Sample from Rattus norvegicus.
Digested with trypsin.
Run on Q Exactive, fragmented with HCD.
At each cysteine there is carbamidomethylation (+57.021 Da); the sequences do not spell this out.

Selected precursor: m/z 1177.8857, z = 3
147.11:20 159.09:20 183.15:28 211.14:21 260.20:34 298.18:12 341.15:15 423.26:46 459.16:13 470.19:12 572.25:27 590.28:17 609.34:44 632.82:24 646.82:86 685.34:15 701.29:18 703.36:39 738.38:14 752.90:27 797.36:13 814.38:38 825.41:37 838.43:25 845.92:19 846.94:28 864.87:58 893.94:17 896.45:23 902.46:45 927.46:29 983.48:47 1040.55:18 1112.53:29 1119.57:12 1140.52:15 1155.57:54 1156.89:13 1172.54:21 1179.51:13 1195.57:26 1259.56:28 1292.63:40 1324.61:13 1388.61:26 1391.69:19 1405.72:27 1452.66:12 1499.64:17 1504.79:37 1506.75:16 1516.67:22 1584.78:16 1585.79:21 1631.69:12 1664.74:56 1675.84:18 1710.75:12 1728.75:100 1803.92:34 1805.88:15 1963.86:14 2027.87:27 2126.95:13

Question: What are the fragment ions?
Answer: {"147.11": "y1", "159.09": "W immonium", "183.15": "a2", "211.14": "b2", "260.20": "y2", "298.18": "b3", "341.15": "int. QPD", "423.26": "y3", "470.19": "int. PDQE", "572.25": "b5", "609.34": "y4", "646.82": "b11^2", "685.34": "b6", "701.29": "int. PSCNLE", "703.36": "b12^2", "738.38": "y5", "752.90": "b13^2", "814.38": "b7", "825.41": "y6", "838.43": "b15^2", "864.87": "y14^2", "893.94": "b16-17^2", "896.45": "y7", "902.46": "b16^2", "927.46": "b8", "983.48": "y8", "1040.55": "b9", "1112.53": "y9", "1155.57": "b10", "1195.57": "y10-64", "1259.56": "y10", "1292.63": "b11", "1324.61": "y11-64", "1388.61": "y11", "1405.72": "b12", "1452.66": "y12-64", "1499.64": "y12-17", "1504.79": "b13", "1516.67": "y12", "1631.69": "y13", "1664.74": "y14-64", "1675.84": "b15", "1710.75": "y14-18", "1728.75": "y14", "1803.92": "b16", "1963.86": "y17-64", "2027.87": "y17", "2126.95": "y18"}

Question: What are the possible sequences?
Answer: LPSCNLEIIDHIVGNQPDQEM[+15.9949]ESASEWYLK
Assignment confidence: probable, 95%

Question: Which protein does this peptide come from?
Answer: 4-hydroxyphenylpyruvate dioxygenase (Hpd, P32755), residues 173 to 202.

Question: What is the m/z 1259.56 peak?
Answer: m/z: 1259.56 | Ion: y10 | Description: the last 10 residues (MESASEWYLK), charge 1+

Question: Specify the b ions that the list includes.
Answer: b2, b3, b5, b6, b7, b8, b9, b10, b11, b12, b13, b15 and b16.

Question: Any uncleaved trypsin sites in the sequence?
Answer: There are none.